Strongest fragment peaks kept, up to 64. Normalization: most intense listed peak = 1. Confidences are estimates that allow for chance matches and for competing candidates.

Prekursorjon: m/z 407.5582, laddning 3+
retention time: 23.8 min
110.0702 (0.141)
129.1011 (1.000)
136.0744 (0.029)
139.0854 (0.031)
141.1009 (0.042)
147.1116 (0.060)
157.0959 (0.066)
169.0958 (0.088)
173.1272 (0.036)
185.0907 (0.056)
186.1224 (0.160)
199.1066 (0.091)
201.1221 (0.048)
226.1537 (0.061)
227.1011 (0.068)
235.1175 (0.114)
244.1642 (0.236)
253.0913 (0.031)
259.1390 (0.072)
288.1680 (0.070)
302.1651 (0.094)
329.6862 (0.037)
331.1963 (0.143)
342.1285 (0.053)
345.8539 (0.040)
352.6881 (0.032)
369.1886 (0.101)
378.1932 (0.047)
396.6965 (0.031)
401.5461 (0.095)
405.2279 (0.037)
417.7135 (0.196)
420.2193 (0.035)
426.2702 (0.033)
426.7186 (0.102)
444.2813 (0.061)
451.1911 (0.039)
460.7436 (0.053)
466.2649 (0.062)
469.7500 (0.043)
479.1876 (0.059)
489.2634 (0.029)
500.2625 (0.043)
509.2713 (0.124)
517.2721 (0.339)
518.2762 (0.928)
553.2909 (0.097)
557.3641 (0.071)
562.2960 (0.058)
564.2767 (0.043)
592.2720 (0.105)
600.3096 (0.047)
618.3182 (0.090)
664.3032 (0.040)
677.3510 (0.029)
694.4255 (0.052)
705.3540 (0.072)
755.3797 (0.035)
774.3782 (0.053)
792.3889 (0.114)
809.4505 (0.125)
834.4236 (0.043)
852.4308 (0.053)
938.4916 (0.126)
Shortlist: {"GKPEDHLLSPK": "weak", "GKPEDHILSPK": "weak"}
Mass alone cannot separate the I and L versions.
Precursor neutral mass: 1219.653 Da
Identified fragments (first sequence): 110.0702 imm(H), 129.1011 y1-H2O, 147.1116 y1, 157.0959 y3-H2O^2, 169.0958 b2-NH3, 186.1224 b2, 226.1537 y2-H2O, 244.1642 y2, 331.1963 y3, 342.1285 int(PED), 345.8539 y9^3, 405.2279 y7^2, 426.2702 y4-H2O, 444.2813 y4, 460.7436 y8-H2O^2, 469.7500 y8^2, 479.1876 int(PEDH), 509.2713 y9-H2O^2, 518.2762 y9^2, 557.3641 y5, 592.2720 int(PEDHL), 664.3032 b6, 694.4255 y6, 705.3540 int(PEDHLL), 809.4505 y7, 938.4916 y8

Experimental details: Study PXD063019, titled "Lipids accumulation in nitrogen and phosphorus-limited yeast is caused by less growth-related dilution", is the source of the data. Species listed for the study: Yarrowia lipolytica and Rhodotorula toruloides. The study tests whether lipid accumulation in nitrogen- or phosphorus-limited oleaginous yeasts comes from higher lipid biosynthetic flux or from less dilution by growth, using 13C-glucose tracing and quantitative proteomics in Rhodotorula toruloides and Yarrowia lipolytica. These runs are label-free, absolute-quantification proteomics of R. toruloides lysate spiked with the UPS2 standard and fractionated by reverse-phase HPLC. Proteolysis was carried out with trypsin. MS2 fragmentation method: HCD.